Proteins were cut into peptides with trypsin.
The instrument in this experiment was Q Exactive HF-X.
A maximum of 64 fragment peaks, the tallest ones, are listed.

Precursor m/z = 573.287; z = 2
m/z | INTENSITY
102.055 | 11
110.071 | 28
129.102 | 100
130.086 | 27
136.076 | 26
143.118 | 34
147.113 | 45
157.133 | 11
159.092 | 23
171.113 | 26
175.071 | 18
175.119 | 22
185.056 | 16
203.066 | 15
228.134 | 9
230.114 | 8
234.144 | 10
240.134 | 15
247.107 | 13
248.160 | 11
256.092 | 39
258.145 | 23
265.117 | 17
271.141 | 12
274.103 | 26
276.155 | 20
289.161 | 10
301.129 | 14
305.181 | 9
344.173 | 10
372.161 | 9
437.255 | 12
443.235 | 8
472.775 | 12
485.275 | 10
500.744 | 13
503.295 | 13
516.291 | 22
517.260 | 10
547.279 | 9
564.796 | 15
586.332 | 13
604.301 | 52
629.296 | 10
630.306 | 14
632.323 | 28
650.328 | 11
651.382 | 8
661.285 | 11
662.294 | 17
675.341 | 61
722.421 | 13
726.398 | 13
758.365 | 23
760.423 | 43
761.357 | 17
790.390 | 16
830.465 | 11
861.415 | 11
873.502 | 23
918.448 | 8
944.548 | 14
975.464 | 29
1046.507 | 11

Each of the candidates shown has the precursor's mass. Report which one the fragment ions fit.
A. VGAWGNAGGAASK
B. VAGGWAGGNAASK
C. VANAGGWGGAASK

VAGGWAGGNAASK, candidate B.

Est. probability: 99%
Fragment matches: 129.102 [y(1)-H2O] | 130.086 [y(1)-NH3] | 143.118 [a(2)] | 147.113 [y(1)] | 159.092 [imm. W] | 171.113 [b(2)] | 228.134 [b(3)] | 230.114 [internal AAS] | 234.144 [y(2)] | 301.129 [internal GGW] | 305.181 [y(3)] | 547.279 [y(6)] | 604.301 [y(7)] | 675.341 [y(8)] | 861.415 [y(9)] | 918.448 [y(10)] | 975.464 [y(11)] | 1046.507 [y(12)]